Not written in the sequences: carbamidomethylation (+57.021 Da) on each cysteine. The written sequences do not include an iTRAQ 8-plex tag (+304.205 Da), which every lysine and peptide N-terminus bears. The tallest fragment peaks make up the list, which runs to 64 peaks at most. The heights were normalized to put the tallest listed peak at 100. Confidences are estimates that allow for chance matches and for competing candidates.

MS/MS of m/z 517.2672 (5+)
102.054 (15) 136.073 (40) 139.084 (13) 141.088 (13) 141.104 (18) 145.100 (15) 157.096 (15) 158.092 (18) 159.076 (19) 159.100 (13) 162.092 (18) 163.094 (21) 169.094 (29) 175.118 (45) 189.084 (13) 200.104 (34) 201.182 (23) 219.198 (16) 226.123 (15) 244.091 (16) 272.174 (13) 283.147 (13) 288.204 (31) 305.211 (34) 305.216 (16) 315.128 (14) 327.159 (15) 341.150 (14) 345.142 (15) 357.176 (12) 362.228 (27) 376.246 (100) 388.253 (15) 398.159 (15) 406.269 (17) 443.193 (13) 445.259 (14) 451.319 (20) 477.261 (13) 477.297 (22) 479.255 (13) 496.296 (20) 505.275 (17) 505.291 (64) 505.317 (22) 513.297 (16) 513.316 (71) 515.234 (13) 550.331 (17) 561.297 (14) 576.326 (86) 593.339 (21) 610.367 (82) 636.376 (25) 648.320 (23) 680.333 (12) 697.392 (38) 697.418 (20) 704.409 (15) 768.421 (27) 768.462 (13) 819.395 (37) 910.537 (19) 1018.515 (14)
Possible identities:
1) AEAAGDAQAPAASEGAAAASPPQLR: 0.90
Monoisotopic mass: 2581.3039 Da; Share of listed intensity explained: 50%; Source protein: Enoyl reductase (ER) domain-containing protein (VAT1, A0ABI7WPM1); Location: 111-135; Observed mass: 2581.300 Da
Labelled peaks: 376.246: b1; 576.326: b3; 610.367: y5; 513.316: y4; 505.291: b2; 175.118: y1; 697.392: y6; 305.211: cleaved tag; 200.104: int(AQ); 288.204: y2; 768.421: y7; 477.297: a2; 593.339: y5-NH3; 496.296: y4-NH3; 159.076: int(AS); 158.092: y1-NH3; 244.091: int(AGD); 102.054: imm. E; 1018.515: b8; 315.128: int(DAQ)

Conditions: The sample was taken from Felis catus. Conditions of this sample: time: 7 days post-infection. Digest: trypsin. Which instrument? TripleTOF 5600.